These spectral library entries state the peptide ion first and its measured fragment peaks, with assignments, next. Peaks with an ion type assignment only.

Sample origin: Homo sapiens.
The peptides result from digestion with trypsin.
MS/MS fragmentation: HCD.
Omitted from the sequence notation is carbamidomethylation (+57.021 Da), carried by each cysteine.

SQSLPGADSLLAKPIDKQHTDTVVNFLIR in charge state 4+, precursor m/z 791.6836
```
mz[101.072]=174 "imm. Q"
mz[110.072]=224 "imm. H"
mz[120.081]=412 "imm. F"
mz[155.081]=192 "PG internal"
mz[173.128]=440 "SL-CO internal"
mz[175.119]=351 "y1"
mz[183.113]=236 "SL-H2O internal"
mz[198.087]=98 "b2-H2O"
mz[199.071]=212 "b2-NH3"
mz[200.139]=133 "AK internal"
mz[201.124]=290 "SL internal"
mz[216.098]=999 "b2"
mz[226.118]=201 "PGA internal"
mz[285.119]=890 "b3-H2O"
mz[303.130]=410 "b3"
mz[326.172]=144 "PID internal"
mz[341.146]=623 "PGAD internal"
mz[398.205]=168 "b4-H2O"
mz[454.265]=107 "KPID internal"
mz[513.266]=98 "b5"
mz[648.854]=130 "y11-H2O++"
mz[662.389]=119 "y5"
mz[761.470]=153 "y6"
mz[916.846]=206 "y25+++"
mz[917.175]=378 "y25+++ 13C"
mz[939.510]=117 "y16-H2O++"
mz[948.524]=397 "y16++"
mz[961.585]=284 "y8"
mz[1012.555]=124 "y17++"
mz[1048.094]=232 "y18++"
mz[1076.614]=214 "y9"
mz[1104.621]=175 "y19++"
mz[1177.656]=328 "y10"
mz[1314.714]=222 "y11"
```
Estimated confidence: very strong